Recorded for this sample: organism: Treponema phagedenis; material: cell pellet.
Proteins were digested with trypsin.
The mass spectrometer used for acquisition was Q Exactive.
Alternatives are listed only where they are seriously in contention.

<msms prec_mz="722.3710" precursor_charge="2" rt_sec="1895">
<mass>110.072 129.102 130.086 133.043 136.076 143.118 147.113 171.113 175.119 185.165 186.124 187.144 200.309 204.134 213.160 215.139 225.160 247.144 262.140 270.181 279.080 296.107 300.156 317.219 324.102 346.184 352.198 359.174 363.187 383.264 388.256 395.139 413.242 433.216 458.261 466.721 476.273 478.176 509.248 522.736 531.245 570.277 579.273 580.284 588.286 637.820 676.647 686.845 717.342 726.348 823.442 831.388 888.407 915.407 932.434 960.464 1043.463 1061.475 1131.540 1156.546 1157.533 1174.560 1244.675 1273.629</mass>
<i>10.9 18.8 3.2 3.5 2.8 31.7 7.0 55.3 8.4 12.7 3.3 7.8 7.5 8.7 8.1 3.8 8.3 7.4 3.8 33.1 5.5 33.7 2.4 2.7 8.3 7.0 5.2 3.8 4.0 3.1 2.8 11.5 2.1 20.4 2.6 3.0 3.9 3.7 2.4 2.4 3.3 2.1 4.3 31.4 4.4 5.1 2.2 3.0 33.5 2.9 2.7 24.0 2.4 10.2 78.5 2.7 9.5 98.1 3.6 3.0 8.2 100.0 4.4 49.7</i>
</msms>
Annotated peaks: 175.119 -> y1, 346.184 -> y3, 433.216 -> y4, 580.284 -> y5, 717.342 -> y6, 359.174 -> y6++, 831.388 -> y7, 932.434 -> y8, 466.721 -> y8++, 1061.475 -> y9, 531.245 -> y9++, 1174.560 -> y10, 1273.629 -> y11, 171.113 -> b2, 270.181 -> b3, 383.264 -> b4, 915.407 -> y8-NH3, 1043.463 -> y9-H2O, 1156.546 -> y10-H2O, 1157.533 -> y10-NH3, 579.273 -> y10-NH3++, 143.118 -> a2, 185.165 -> internal VL-CO, 213.160 -> internal VL, 110.072 -> immonium H
Best candidate: AVVLETNHFSGNR, probability 99%
Chemical formula: C62H98N20O20; Error: +0.6 ppm; Explained intensity: 75%; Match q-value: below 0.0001; Protein: Phosphoenolpyruvate-protein phosphotransferase (ptsI, A0A0B7GSZ7); Neutral mass: 1442.727 Da